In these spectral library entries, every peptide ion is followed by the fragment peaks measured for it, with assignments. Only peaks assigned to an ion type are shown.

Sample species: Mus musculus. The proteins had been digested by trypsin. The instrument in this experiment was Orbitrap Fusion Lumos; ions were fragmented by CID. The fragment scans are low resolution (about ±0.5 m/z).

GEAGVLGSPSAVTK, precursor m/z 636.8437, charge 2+
386.29;9 [a5]
396.30;8 [b5-H2O]
414.25;19 [b5]
499.38;12 [a6]
509.29;12 [b6-H2O]
527.36;48 [b6]
544.09;13 [y12++]
584.38;15 [b7]
602.44;24 [y6]
627.93;94 [parent-H2O++]
653.45;9 [b8-H2O]
671.48;9 [b8 or y7-H2O]
689.52;21 [y7]
746.50;100 [y8]
747.49;16 [y8 iso1]
841.58;10 [y9-H2O]
859.62;69 [y9]
860.73;17 [y9 iso1]
1015.78;7 [y11]
1025.68;14 [b12]
1126.77;7 [b13]
Reliability: almost certain, 99%